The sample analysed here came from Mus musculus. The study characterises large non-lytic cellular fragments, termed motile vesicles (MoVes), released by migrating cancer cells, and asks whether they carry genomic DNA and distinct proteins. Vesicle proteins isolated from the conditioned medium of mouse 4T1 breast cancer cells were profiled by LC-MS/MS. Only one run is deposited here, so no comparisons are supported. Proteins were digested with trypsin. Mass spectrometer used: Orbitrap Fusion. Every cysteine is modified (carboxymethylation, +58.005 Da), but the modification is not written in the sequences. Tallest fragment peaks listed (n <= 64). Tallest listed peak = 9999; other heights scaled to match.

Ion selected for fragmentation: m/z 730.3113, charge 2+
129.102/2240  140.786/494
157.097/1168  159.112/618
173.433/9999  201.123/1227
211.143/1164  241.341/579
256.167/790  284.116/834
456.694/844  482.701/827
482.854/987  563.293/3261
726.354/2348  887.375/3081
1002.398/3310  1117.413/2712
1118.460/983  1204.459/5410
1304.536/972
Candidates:
1. GVVSDN[Deamidated]CYPFSGR [firm, 99%]
Mods: deamidation on N6
Theoretical neutral mass: 1458.6085 Da
Mass error: -0.3 ppm
Matched intensity: 55%
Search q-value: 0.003
From protein: Tubulointerstitial nephritis antigen-like (Tinagl1, Q99JR5)
Residues: 285-297
Observed mass: 1458.608 Da
Residues whose order the peaks leave open: G1-V2, P9-R13
Assigned peaks: a2 = 129.102 | b2 = 157.097 | b3 = 256.167 | y5 = 563.293 | y6 = 726.354 | y7 = 887.375 | y8 = 1002.398 | y9 = 1117.413 | y10 = 1204.459